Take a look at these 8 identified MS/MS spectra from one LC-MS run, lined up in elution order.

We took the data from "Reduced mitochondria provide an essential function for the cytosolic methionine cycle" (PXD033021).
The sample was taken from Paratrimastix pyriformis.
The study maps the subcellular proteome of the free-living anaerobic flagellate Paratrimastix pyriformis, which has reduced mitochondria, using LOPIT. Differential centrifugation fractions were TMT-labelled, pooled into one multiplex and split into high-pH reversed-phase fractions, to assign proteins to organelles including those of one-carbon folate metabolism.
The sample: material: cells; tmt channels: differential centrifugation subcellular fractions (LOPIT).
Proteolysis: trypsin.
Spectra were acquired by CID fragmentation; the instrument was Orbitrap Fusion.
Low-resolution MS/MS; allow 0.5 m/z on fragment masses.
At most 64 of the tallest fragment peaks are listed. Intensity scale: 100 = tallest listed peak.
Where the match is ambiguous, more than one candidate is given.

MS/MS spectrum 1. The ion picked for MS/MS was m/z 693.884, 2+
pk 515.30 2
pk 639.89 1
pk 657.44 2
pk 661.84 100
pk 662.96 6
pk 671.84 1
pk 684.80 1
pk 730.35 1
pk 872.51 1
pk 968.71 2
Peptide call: [TMT6plex]-GVEAAPLTPM[Oxidation]R, 90%
Bond coverage: 2 of 10
Annotation: 515.30 -> b3, 657.44 -> b5

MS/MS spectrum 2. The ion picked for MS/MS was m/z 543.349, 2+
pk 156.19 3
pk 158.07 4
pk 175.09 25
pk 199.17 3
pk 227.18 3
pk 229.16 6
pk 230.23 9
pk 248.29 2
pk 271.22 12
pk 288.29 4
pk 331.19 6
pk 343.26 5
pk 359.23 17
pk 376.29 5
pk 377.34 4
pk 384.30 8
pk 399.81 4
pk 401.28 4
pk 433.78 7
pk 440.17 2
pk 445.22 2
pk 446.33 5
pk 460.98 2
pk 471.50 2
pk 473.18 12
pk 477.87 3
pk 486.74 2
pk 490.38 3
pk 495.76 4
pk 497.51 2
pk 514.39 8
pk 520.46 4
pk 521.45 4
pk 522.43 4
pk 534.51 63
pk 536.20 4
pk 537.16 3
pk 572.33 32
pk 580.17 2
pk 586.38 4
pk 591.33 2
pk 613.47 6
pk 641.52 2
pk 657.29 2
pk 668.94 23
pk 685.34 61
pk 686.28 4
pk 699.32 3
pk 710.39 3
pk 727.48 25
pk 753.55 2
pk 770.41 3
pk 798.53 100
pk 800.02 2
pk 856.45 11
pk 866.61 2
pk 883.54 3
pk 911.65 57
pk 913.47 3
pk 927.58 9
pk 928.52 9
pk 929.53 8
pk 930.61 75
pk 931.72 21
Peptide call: [TMT6plex]-ENVLLLR, 99%
Bond coverage: 6 of 6
Annotation: 158.07 -> y1-17, 175.09 -> y1, 271.22 -> y2-17, 288.29 -> y2, 331.19 -> a1, 359.23 -> b1, 384.30 -> y3-17, 401.28 -> y3, 445.22 -> a2, 473.18 -> b2, 514.39 -> y4, 534.51 -> precursor-18(2+), 572.33 -> b3, 613.47 -> y5, 685.34 -> b4, 686.28 -> b4 13C, 727.48 -> y6, 798.53 -> b5, 911.65 -> b6

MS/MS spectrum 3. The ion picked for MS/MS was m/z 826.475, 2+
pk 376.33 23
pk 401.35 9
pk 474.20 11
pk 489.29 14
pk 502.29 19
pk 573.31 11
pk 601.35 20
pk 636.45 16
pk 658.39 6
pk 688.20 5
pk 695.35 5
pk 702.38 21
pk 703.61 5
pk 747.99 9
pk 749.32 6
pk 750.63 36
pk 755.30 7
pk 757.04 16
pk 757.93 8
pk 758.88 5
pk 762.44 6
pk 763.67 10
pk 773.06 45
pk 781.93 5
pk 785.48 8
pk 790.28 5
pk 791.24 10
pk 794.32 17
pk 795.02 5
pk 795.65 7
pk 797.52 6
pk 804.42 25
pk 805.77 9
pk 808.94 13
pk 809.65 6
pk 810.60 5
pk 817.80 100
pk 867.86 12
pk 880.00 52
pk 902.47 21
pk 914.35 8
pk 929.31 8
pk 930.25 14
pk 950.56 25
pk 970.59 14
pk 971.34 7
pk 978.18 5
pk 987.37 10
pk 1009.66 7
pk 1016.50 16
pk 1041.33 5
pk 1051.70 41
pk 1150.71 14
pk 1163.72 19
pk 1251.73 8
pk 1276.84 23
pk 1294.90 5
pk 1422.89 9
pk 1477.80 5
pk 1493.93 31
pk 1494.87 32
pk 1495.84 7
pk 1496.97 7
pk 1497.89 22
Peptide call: [TMT6plex]-GNTVTAENFLK[TMT6plex], 99%
Bond coverage: 8 of 10
Annotation: 376.33 -> y1, 401.35 -> b2, 474.20 -> a3, 489.29 -> y2, 502.29 -> b3, 573.31 -> a4, 601.35 -> b4, 636.45 -> y3, 702.38 -> b5, 750.63 -> y4, 755.30 -> b6-18, 817.80 -> precursor-18(2+), 902.47 -> b7, 950.56 -> y6, 1016.50 -> b8, 1051.70 -> y7, 1150.71 -> y8, 1163.72 -> b9, 1251.73 -> y9

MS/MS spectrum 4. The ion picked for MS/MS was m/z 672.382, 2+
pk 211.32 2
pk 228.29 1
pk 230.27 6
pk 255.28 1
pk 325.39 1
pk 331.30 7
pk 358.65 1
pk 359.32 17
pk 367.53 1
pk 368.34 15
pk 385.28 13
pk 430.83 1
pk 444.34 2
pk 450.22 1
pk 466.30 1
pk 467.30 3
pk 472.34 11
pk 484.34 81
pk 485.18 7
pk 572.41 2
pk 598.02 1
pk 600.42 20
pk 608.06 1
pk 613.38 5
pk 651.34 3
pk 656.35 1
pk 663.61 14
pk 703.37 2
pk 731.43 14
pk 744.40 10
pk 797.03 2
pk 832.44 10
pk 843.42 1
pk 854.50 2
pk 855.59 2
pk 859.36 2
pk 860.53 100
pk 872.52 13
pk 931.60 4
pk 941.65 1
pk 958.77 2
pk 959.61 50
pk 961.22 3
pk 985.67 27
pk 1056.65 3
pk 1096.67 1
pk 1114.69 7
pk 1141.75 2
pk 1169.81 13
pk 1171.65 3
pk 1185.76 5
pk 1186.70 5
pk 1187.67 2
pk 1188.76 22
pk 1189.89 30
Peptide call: [TMT6plex]-ELQMEVPIR, 99%
Bond coverage: 8 of 8
Annotation: 331.30 -> a1, 359.32 -> b1, 368.34 -> y3-17, 385.28 -> y3, 444.34 -> a2, 467.30 -> y4-17, 472.34 -> b2, 484.34 -> y4, 485.18 -> y4 13C, 572.41 -> a3, 600.42 -> b3, 613.38 -> y5, 663.61 -> precursor-18(2+), 731.43 -> b4, 744.40 -> y6, 832.44 -> a5, 854.50 -> y7-18, 860.53 -> b5, 872.52 -> y7, 931.60 -> a6, 959.61 -> b6, 985.67 -> y8, 1056.65 -> b7, 1169.81 -> b8

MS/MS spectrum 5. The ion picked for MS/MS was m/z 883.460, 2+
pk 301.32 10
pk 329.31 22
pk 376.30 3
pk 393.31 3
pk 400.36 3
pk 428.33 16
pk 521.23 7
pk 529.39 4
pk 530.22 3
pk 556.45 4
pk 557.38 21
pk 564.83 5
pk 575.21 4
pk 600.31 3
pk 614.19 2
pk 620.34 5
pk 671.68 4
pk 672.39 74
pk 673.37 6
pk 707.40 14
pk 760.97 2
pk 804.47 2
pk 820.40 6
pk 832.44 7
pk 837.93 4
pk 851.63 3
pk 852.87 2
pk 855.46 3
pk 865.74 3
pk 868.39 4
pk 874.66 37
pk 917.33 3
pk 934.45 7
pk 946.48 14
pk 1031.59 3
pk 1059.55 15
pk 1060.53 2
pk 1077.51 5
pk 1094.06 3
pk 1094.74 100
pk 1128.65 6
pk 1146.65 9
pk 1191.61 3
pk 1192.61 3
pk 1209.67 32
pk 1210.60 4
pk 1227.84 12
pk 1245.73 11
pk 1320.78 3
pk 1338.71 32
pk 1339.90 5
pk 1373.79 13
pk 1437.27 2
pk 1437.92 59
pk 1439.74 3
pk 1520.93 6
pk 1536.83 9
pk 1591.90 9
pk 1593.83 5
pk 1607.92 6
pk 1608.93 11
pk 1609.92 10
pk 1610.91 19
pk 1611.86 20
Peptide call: [TMT6plex]-VVEDC[Carbamidomethyl]NLSVQFAR, 99%
Bond coverage: 12 of 12
Annotation: 301.32 -> a1, 329.31 -> b1, 376.30 -> y3-17, 393.31 -> y3, 400.36 -> a2, 428.33 -> b2, 521.23 -> y4, 529.39 -> a3, 557.38 -> b3, 620.34 -> y5, 672.39 -> b4, 673.37 -> b4 13C, 707.40 -> y6, 804.47 -> a5, 820.40 -> y7, 832.44 -> b5, 874.66 -> precursor-18(2+), 934.45 -> y8, 946.48 -> b6, 1031.59 -> a7, 1059.55 -> b7, 1060.53 -> b7 13C, 1077.51 -> y9-17, 1094.74 -> y9, 1128.65 -> b8-18, 1146.65 -> b8, 1191.61 -> y10-18, 1192.61 -> y10-17, 1209.67 -> y10, 1210.60 -> y10 13C, 1227.84 -> b9-18, 1245.73 -> b9, 1320.78 -> y11-18, 1338.71 -> y11, 1339.90 -> y11 13C, 1373.79 -> b10, 1437.92 -> y12, 1520.93 -> b11, 1591.90 -> b12

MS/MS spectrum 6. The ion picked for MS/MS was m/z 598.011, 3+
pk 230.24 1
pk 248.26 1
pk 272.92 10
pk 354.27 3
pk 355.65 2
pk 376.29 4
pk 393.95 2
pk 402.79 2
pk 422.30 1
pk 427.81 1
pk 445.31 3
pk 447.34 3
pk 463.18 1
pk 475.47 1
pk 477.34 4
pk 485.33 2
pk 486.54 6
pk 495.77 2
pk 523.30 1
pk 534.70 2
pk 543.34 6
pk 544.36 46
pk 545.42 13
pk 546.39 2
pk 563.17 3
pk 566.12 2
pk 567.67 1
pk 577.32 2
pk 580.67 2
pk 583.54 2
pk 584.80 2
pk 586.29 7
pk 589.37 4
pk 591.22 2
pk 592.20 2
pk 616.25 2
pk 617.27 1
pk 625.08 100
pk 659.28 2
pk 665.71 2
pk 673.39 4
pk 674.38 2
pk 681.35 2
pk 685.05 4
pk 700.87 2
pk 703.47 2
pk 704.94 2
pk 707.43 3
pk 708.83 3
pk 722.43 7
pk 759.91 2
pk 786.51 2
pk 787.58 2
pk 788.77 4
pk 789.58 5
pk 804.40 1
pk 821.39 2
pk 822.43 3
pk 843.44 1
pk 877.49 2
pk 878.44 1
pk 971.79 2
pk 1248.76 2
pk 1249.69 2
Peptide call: [TMT6plex]-MLAQLGQNYPAK[TMT6plex], 99%
Bond coverage: 4 of 11
Annotation: 272.92 -> y3(2+), 354.27 -> y4(2+), 376.29 -> y1, 447.34 -> y2, 477.34 -> b7-18(2+), 543.34 -> b8(2+), 544.36 -> y3, 625.08 -> b9(2+), 707.43 -> y4, 708.83 -> b11(2+)

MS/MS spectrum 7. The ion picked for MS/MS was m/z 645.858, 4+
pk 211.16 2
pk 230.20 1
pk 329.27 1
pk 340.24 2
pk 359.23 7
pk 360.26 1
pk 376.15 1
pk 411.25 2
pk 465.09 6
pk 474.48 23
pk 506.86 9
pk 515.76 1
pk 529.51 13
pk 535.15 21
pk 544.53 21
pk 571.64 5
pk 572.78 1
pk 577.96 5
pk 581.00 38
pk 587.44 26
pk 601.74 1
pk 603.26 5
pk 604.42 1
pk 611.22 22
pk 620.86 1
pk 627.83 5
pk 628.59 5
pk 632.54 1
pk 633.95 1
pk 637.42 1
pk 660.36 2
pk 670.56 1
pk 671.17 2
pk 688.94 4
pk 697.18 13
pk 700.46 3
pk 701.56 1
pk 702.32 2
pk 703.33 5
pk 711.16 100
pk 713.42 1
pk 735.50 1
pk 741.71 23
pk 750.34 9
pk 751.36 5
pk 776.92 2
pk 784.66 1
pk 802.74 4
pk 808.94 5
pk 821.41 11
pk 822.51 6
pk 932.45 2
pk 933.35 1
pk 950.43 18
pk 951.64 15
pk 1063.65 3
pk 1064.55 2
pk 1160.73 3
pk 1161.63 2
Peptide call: [TMT6plex]-VLEEK[TMT6plex]PEHPLEAFEDIAR, 99%
Bond coverage: 11 of 17
Annotation: 329.27 -> b1, 359.23 -> y3, 360.26 -> y3 13C, 506.86 -> b9(3+), 529.51 -> b5(2+), 544.53 -> b10(3+), 577.96 -> b6(2+), 581.00 -> y10(2+), 587.44 -> b11(3+), 603.26 -> y5, 604.42 -> y5 13C, 611.22 -> b12(3+), 627.83 -> y14(3+), 700.46 -> b4, 701.56 -> b4 13C, 711.16 -> b8(2+), 741.71 -> b15(3+), 750.34 -> y6, 751.36 -> y6 13C, 821.41 -> y7, 822.51 -> y7 13C, 950.43 -> y8, 1063.65 -> y9, 1064.55 -> y9 13C, 1160.73 -> y10, 1161.63 -> y10 13C

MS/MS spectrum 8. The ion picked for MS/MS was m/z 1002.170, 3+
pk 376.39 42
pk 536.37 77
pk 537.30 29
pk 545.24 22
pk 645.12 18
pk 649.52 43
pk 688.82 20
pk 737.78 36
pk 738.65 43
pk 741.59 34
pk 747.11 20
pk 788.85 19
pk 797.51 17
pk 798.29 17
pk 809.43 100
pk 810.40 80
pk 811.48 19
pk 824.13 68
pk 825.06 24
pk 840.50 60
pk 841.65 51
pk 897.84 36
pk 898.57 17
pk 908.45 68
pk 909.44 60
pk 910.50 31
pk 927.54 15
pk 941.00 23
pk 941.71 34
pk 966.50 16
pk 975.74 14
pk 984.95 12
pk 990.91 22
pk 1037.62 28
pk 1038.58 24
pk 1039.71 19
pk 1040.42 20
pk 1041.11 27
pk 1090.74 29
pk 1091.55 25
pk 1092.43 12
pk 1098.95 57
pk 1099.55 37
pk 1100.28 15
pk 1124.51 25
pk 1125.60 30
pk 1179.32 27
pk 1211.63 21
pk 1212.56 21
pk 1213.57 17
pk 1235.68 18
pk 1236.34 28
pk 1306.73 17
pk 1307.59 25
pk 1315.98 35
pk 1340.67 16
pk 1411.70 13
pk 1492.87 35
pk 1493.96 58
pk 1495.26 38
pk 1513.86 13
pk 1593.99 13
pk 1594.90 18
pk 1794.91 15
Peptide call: [TMT6plex]-ISDPVVSYSESVTAESSEVC[Carbamidomethyl]LC[Carbamidomethyl]K[TMT6plex], 99%
Bond coverage: 17 of 22
Annotation: 376.39 -> y1, 536.37 -> y2, 537.30 -> y2 13C, 545.24 -> b3, 649.52 -> y3, 741.59 -> b5, 747.11 -> b12(2+), 797.51 -> b13(2+) or y12-18(2+), 809.43 -> y4, 824.13 -> b14-18(2+), 840.50 -> b6, 897.84 -> b15(2+), 908.45 -> y5, 927.54 -> b7, 941.00 -> b16(2+), 975.74 -> b17-18(2+), 984.95 -> b17(2+), 1037.62 -> y6, 1090.74 -> b8, 1091.55 -> b8 13C, 1098.95 -> b19(2+), 1124.51 -> y7, 1211.63 -> y8, 1306.73 -> b10, 1340.67 -> y9, 1411.70 -> y10, 1492.87 -> b12, 1593.99 -> b13, 1594.90 -> y12-17